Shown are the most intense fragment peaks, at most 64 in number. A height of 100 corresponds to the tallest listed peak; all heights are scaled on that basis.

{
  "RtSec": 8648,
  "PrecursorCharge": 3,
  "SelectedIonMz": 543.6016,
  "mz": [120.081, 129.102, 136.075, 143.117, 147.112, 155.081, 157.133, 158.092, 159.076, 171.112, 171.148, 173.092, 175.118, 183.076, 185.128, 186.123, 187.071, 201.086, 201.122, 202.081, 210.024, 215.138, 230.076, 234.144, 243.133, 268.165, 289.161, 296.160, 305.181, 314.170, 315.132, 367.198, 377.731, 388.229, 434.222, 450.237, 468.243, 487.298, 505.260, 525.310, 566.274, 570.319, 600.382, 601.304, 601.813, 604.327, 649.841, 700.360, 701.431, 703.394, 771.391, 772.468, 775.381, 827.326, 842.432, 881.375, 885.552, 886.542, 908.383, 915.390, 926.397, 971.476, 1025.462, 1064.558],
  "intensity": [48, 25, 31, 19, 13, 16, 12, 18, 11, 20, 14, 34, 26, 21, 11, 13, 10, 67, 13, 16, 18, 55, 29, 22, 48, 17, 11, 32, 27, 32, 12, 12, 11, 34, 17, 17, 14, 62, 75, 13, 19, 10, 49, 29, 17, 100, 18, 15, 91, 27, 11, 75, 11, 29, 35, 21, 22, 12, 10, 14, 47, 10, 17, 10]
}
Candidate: [Carbamidomethyl]-GDTPHFDVVVAEASK
Estimated probability: 45%
Close rivals: GD[Carbamidomethyl]TPHFDVVVAEASK (25%)
Precursor neutral mass: 1627.783 Da
Identified fragments for the leading candidate: 604.327: y6; 505.260: y5; 120.081: imm F; 926.397: b8; 314.170: internal-DVV; 827.326: b7; 230.076: b2; 305.181: y3; 703.394: y7; 129.102: y1-H2O; 234.144: y2; 649.841: y12^2; 434.222: y4; 1025.462: b9; 202.081: a2; 700.360: y13^2; 147.112: y1; 1064.558: y10; 908.383: b8-H2O

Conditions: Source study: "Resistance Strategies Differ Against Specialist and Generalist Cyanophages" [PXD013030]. Sample details: organism: Synechococcus; treatment: cyanophage infection. Digestion of the proteins employed trypsin. Note that the data were acquired on Q Exactive with HCD fragmentation.